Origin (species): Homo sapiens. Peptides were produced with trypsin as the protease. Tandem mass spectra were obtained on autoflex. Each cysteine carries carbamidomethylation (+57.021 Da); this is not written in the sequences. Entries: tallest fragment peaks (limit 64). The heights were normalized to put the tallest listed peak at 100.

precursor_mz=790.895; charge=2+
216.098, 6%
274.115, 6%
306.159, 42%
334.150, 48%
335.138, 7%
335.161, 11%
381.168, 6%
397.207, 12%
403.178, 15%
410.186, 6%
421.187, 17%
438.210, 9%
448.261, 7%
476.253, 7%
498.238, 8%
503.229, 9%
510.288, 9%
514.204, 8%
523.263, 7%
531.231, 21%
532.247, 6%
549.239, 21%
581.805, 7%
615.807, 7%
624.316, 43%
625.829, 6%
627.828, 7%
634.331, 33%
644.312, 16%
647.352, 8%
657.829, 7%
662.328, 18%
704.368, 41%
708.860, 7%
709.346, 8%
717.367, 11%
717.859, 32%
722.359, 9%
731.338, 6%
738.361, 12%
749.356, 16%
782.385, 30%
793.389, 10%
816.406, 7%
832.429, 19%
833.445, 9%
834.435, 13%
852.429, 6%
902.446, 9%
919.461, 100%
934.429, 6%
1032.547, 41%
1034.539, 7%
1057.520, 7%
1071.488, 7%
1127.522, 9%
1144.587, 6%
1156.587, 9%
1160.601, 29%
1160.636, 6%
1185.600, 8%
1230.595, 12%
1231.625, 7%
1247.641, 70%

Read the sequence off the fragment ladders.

The precursor at m/z 790.895 with charge 2+ has a neutral mass of 1579.775 Da.

Series: y; read from: C-terminus; start: water plus a proton (19.018):
y ion 397.207: +378.189 = a gap, left open
y ion 510.288: +113.081 = L/I
y ion 647.352: +137.064 = H
y ion 704.368: +57.016 = G
y ion 832.429: +128.061 = Q
y ion 919.461: +87.032 = S
y ion 1032.547: +113.086 = L/I
y ion 1160.601: +128.054 = Q
y ion 1247.641: +87.040 = S
Delta mass, final y ion to intact peptide (MH+): 333.14 = tentatively F + W, order unknown

b series, reading in from the N-terminus, initial value a proton (1.007):
b2 334.150: +333.143 = tentatively F + W, order unknown
b3 421.187: +87.037 = S
b4 549.239: +128.052 = Q
b5 662.328: +113.089 = L/I
b6 749.356: +87.028 = S
b8 934.429: +185.073 = tentatively A + N, or G + Q, order unknown
b9 1071.488: +137.059 = H

Putting the steps together: <gap 333.143>SQLSQGHL<gap 378.189>. This is not a full sequence. Each L may be isoleucine.

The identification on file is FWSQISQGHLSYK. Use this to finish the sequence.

333.143 = FW (calculated 333.148)
378.189 = SYK (calculated 378.190)
The peptide's calculated mass is 1579.778 Da.

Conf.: near certain, 99%
Ion assignments:
397.207 y3
510.288 y4
647.352 y5
704.368 y6
832.429 y7
919.461 y8
1032.547 y9
1160.601 y10
1247.641 y11
624.316 y11²⁺
717.367 y12²⁺
334.150 b2
421.187 b3
549.239 b4
662.328 b5
749.356 b6
934.429 b8
1071.488 b9
902.446 y8-NH3
1230.595 y11-NH3
615.807 y11-NH3²⁺
708.860 y12-NH3²⁺
403.178 b3-H2O
531.231 b4-H2O
644.312 b5-H2O
731.338 b6-H2O
306.159 a2
634.331 a5
782.385 p-NH3²⁺
216.098 int. SQ
274.115 int. WS